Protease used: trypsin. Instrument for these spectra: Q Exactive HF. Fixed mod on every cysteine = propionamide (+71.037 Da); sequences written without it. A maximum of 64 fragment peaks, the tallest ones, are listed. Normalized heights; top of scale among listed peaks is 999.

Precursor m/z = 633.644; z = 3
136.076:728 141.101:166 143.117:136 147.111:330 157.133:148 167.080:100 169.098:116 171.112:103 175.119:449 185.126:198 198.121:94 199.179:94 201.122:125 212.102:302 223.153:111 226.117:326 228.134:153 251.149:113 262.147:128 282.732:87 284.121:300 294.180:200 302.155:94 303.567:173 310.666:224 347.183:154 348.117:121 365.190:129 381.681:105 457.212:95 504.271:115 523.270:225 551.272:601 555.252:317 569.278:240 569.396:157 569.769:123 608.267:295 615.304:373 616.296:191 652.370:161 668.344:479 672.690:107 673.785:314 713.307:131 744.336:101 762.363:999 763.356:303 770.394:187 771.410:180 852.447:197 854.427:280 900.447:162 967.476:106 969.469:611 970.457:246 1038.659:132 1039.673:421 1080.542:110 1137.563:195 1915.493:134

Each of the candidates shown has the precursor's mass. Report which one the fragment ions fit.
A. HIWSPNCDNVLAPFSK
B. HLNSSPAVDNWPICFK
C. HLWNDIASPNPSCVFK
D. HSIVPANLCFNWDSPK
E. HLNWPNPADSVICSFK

(E)

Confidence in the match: firm
Peaks accounted for:
y1: 147.111
y2: 294.180
y4: 555.252
y5: 668.344
y7: 854.427
y8: 969.469
y10: 1137.563
y10++: 569.278
b2: 251.149
b3: 365.190
b4: 551.272
b6: 762.363
b6++: 381.681
b11++: 616.296
b3-H2O: 347.183
b8-NH3++: 457.212
a2: 223.153
int PAD: 284.121